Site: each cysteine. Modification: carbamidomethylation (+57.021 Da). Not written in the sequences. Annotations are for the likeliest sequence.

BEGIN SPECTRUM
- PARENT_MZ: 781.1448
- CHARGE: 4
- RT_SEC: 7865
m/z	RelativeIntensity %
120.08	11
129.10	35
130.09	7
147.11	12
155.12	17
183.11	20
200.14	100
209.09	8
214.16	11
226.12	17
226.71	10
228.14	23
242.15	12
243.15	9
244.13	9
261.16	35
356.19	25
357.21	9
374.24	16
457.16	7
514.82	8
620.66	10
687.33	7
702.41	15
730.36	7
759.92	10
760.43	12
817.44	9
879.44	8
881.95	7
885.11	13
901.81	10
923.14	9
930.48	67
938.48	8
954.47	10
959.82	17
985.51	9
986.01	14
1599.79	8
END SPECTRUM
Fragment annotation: imm F (120.08), y1-H2O (129.10), y1-NH3 (130.09), y1 (147.11), a2 (200.14), internal LQ-CO (214.16), internal QP (226.12), b2 (228.14), internal LQ (242.15), y2-H2O (243.15), y2-NH3 (244.13), y2 (261.16), b3 (356.19), y3 (374.24), internal PEDD (457.16), y9++ (514.82), y16+++ (620.66), y12++ (702.41), y13++ (759.92), y13++ 13C (760.43), y14++ (817.44), y15++ (881.95), y22+++ (885.11), y16++ (930.48), b24+++ (954.47), y17-H2O++ (985.51), y17-H2O++ 13C (986.01)
Possible sequences:
#1 NLQLFM[Oxidation]ENKQPEDDLFDRLNTGILNK (fairly confident)
PTMs: oxidation on M6; Calculated monoisotopic mass: 3120.5550 Da; Matched intensity: 79%; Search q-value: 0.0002; Organism: Homo sapiens; Neutral mass: 3120.550 Da; Residues the ladder does not order: N1-L2, F5-Q10, L15-D17, R18-I23

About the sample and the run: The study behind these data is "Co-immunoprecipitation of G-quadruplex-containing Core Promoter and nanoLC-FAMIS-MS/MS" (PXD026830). The specimen is from Homo sapiens. Sample conditions: strain: HEK293T; material: nuclear extract; extract: pull-down with biotinylated G4-containing core promoter DNA; treatment: TMPyP4; dose: 20 µM. Digestion protease: trypsin. Setup: Orbitrap Exploris 480, HCD.